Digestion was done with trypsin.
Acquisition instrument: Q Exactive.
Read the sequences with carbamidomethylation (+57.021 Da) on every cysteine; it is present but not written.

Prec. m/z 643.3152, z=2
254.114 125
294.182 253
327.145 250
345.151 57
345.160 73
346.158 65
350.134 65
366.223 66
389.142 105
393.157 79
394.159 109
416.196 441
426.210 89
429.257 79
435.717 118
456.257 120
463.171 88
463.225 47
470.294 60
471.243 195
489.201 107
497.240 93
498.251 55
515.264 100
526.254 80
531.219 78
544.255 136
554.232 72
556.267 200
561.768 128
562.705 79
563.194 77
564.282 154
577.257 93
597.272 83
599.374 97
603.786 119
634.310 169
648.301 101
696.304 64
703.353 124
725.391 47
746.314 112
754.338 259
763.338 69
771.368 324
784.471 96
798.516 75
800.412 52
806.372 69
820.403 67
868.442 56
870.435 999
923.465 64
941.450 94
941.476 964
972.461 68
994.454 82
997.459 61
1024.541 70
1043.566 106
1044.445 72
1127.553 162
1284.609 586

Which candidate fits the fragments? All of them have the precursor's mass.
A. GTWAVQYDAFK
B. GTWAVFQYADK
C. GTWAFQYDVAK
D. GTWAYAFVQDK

Result: A, GTWAVQYDAFK. Matches (b and y ions) = 12 for A, 10 for B, 8 for C and 8 for D.

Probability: 0.99
Ions assigned: y2+ 294.182, y6+ 771.368, y7+ 870.435, y7++ 435.717, y8+ 941.476, y8++ 471.243, y9+ 1127.553, y9++ 564.282, b3+ 345.160, b4+ 416.196, b5+ 515.264, b7+ 806.372, y4-NH3+ 463.225, y6-NH3+ 754.338, y8-H2O+ 923.465, b3-H2O+ 327.145, p-H2O++ 634.310, int. YDA 350.134